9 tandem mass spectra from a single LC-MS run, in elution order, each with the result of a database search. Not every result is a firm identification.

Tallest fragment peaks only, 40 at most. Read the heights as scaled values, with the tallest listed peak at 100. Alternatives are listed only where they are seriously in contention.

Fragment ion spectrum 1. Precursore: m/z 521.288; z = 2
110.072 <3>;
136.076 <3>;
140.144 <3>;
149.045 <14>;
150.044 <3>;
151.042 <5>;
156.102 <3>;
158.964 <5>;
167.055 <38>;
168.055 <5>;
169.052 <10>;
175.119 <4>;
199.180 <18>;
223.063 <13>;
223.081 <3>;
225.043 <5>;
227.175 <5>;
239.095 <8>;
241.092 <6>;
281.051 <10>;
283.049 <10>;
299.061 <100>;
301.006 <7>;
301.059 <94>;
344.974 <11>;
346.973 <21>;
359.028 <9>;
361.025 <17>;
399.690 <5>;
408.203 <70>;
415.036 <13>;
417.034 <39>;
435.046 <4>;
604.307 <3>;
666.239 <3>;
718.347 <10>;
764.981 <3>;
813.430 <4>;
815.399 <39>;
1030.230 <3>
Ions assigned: y1 +R (175.119), y4 +K[Lactyl]ND (604.307), y5 +N (718.347), y6 +P (815.399), y6^2 (408.203), b2 +LI (227.175), y6-17^2 (399.690), a2 (199.180)
Call: LIPNK[Lactyl]NDR - moderate

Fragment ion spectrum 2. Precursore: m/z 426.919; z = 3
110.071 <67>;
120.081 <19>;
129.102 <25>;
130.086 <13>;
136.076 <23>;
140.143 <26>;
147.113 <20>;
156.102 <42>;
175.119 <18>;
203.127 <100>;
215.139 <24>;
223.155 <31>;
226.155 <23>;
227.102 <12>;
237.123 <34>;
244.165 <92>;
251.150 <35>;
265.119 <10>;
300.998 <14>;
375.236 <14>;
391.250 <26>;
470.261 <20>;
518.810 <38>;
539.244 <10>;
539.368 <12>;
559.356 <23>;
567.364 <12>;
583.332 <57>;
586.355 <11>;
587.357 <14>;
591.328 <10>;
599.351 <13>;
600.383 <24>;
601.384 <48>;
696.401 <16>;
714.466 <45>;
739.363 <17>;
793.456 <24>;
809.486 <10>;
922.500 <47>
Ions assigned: y1 +K (147.113), y2 +P (244.165), y4 +PE (470.261), y8^2 (518.810), y9^2 +E (583.332), b4 (599.351), b5 +P (696.401), b6 +I (809.486), y1-18 (129.102), y1-17 (130.086), y2-18 (226.155), a2 (215.139), internal-K[Lactyl]RPI (567.364)
Call: LEK[Lactyl]RPIPEPK - strong

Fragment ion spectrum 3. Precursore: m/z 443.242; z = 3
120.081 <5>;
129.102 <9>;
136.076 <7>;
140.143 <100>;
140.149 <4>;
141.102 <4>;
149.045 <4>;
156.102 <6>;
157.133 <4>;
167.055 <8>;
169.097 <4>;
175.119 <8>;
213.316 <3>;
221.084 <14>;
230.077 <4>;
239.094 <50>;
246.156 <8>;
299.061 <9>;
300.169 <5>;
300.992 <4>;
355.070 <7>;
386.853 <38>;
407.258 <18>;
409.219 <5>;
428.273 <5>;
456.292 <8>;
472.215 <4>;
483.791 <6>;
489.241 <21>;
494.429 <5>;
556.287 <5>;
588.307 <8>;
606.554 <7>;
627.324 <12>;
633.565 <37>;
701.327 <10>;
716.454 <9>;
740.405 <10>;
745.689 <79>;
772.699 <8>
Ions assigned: y1 +R (175.119), y2 +A (246.156), y4 +NE (489.241), y5 +V (588.307), b3 +AK[Lactyl]H (409.219), b4 +F (556.287), b5 +A (627.324), b6 +L (740.405), y4-17 (472.215), F immonium (120.081)
Call: AK[Lactyl]HFALVNEAR - strong

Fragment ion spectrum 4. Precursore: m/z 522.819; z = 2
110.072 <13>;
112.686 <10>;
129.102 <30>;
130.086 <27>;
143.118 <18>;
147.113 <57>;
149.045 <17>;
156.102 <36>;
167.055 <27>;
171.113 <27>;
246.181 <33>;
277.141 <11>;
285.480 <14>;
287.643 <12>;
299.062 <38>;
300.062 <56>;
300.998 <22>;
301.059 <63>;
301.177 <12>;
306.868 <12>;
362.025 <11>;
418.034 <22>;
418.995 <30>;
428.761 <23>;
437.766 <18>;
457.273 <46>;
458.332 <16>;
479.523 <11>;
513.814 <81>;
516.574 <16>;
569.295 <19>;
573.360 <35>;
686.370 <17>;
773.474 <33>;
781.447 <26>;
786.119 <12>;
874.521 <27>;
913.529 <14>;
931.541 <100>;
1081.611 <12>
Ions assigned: y1 +K (147.113), y2 +V (246.181), y4 +LV (458.332), y5 +D (573.360), y6 +K[Lactyl] (773.474), y7 +T (874.521), y7^2 (437.766), y8 +G (931.541), b2 +LG (171.113), y1-18 (129.102), y1-17 (130.086), y7-18^2 (428.761), y8-18 (913.529), y8-18^2 (457.273), b5-18 (569.295), b7-18 (781.447), a2 (143.118), parent-18^2 (513.814)
Call: LGTK[Lactyl]DLVVK - strong

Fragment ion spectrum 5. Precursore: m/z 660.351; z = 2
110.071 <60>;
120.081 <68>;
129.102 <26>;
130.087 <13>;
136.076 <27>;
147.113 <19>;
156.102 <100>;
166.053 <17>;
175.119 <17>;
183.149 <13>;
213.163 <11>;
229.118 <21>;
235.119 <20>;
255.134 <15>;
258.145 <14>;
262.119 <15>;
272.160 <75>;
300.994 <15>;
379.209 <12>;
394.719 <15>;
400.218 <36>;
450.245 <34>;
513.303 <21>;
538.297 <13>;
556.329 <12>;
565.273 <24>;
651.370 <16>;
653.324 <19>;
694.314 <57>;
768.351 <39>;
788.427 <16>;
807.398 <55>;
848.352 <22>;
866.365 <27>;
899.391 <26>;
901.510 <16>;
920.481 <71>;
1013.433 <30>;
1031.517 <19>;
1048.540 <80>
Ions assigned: y1 +R (175.119), y3 +GF (379.209), y4 +A (450.245), y5 +D (565.273), y6 +E (694.314), y7 +I (807.398), y8 +L (920.481), y9 +Q (1048.540), b2 +AK[Lactyl] (272.160), b3 +Q (400.218), b4 +L (513.303), y9-17 (1031.517), b2-17 (255.134), F immonium (120.081)
Call: AK[Lactyl]QLIEDAGFR - strong

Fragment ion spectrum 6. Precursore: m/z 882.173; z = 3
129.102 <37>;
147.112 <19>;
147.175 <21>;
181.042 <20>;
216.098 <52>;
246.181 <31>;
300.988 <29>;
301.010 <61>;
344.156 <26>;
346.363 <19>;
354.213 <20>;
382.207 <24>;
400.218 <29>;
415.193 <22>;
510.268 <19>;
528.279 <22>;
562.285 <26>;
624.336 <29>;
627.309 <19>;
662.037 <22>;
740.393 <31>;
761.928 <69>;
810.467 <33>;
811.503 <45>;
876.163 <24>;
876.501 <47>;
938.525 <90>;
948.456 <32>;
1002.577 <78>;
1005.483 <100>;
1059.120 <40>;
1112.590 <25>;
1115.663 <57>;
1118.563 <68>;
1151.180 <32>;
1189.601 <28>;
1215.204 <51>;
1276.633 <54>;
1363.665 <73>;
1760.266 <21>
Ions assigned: y1 +K (147.112), y2 +V (246.181), y8 (811.503), y11 +DDA (1112.590), y14^2 +PLK[Lactyl] (761.928), y17^2 +PQK (938.525), y18^2 +K (1002.577), y19^2 +L (1059.120), y20^2 +L (1115.663), y21^2 +A (1151.180), y23^2 +GA (1215.204), b2 +NT (216.098), b4 +GA (344.156), b5 +A (415.193), b6 +L (528.279), y1-18 (129.102), b6-18 (510.268), b7-17 (624.336), parent-18^3 (876.163), parent-17^3 (876.501), internal-KPQ (354.213), internal-PAVN (382.207)
Call: NTGAALLKPQKPLK[Lactyl]DDAPAVNLAVK - very weak

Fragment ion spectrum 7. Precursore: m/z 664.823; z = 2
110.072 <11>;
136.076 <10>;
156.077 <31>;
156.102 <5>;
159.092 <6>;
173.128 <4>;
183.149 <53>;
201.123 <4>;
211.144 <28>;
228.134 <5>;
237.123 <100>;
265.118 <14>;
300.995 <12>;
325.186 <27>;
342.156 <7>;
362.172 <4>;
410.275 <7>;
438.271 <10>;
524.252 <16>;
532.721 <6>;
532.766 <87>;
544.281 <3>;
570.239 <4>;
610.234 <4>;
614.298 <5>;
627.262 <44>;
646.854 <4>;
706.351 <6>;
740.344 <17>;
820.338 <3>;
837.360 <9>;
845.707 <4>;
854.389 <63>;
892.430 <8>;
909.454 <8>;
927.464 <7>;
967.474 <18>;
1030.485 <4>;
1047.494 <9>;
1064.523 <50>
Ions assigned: y1 +H (156.077), y2 +W (342.156), y4 +NN (570.239), y5 +G (627.262), y6 +L (740.344), y7 +N (854.389), y8 +L (967.474), y9 +P (1064.523), y9^2 (532.766), y10^2 +Y (614.298), b2 +TY (265.118), b3 +P (362.172), y5-17 (610.234), y7-17 (837.360), y9-17 (1047.494), y9-17^2 (524.252), a2 (237.123), internal-PL-28 (183.149), internal-PL (211.144), internal-LN (228.134), internal-PLN (325.186), internal-PLNL (438.271), H immonium (110.072), Y immonium (136.076), W immonium (159.092)
Call: TYPLNLGNNWH - very strong

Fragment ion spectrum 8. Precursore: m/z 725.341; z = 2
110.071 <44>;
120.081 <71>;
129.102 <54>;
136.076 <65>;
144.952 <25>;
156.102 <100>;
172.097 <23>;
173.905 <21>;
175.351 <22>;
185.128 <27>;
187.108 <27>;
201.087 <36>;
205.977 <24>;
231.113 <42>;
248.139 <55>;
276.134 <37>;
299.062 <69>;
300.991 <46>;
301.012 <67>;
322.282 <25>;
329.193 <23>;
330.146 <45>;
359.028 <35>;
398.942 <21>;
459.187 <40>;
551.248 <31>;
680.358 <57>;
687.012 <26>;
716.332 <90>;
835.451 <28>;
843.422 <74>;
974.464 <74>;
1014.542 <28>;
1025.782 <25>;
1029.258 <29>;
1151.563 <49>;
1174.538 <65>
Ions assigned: y5 (680.358), y6 +Y (843.422), y7 +M (974.464), y9 +AE (1174.538), b2 +QF (276.134), y1-18 (129.102), b3-17 (330.146), b4-17 (459.187), a2 (248.139), parent-18^2 (716.332), internal-AE (201.087), F immonium (120.081), Y immonium (136.076)
Call: QFAEMYADK[Lactyl]FK - very weak

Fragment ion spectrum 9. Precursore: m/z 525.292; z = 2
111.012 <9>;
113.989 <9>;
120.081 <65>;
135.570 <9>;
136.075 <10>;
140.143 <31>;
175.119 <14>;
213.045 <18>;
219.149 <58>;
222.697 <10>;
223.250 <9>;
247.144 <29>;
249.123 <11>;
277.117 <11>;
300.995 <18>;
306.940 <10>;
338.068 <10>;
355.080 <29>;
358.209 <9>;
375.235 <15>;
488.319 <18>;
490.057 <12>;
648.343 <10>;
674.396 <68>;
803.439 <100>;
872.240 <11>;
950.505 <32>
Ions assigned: y1 +R (175.119), y2 +K[Lactyl] (375.235), y3 +I (488.319), y4 +W (674.396), y5 +E (803.439), y6 +F (950.505), b2 +VF (247.144), y2-17 (358.209), a2 (219.149), internal-FE-28 (249.123), internal-FE (277.117), F immonium (120.081)
Call: VFEWIK[Lactyl]R - strong

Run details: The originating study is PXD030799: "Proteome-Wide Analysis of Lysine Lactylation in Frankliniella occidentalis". Organism of origin: Frankliniella sp. BIOUG14947-G11. Survey of lysine lactylation across the proteome of the western flower thrips, a vector of plant viruses. Whole thrips proteins were digested and lactylated peptides were enriched with an anti-lactyllysine antibody; there are no experimental groups. Conditions of this sample: material: whole insect; extract: anti-lactyllysine immunoaffinity enrichment. enzyme=trypsin. MS/MS on Q Exactive HF, fragmentation by HCD.